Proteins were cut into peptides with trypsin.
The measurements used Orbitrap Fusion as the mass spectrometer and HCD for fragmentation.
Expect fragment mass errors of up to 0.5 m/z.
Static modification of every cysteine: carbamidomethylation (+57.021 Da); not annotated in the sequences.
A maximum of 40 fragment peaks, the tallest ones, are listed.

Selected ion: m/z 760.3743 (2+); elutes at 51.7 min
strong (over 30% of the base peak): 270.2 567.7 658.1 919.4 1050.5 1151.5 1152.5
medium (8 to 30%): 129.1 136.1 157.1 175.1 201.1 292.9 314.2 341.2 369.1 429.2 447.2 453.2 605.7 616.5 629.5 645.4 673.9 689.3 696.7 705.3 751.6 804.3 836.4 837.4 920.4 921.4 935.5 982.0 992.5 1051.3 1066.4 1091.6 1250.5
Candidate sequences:
- GVLVTMN[Deamidated]DEIQSGR - secure
Chemical formula: C62H106N18O24S
Precursor mass error: -0.5 ppm
Share of listed intensity explained: 57%
Neutral mass: 1518.734 Da
Order taken from the database: G1-V2, E9-I10, Q11-G13
Ion assignments: y1 +R at 175.1, y4 +QSG at 447.2, y6 +EI at 689.3, y7 +D at 804.3, y8 +N[Deamidated] at 919.4, y9 +M at 1050.5, y10 +T at 1151.5, y11 +V at 1250.5, b2 +GV at 157.1, b3 +L at 270.2, y4-H2O at 429.2, b5-NH3 at 453.2, a2 at 129.1, a4 at 341.2, precursor-H2O^2+ at 751.6, y8 iso1 at 920.4, y9 iso1 at 1051.3, y10 iso1 at 1152.5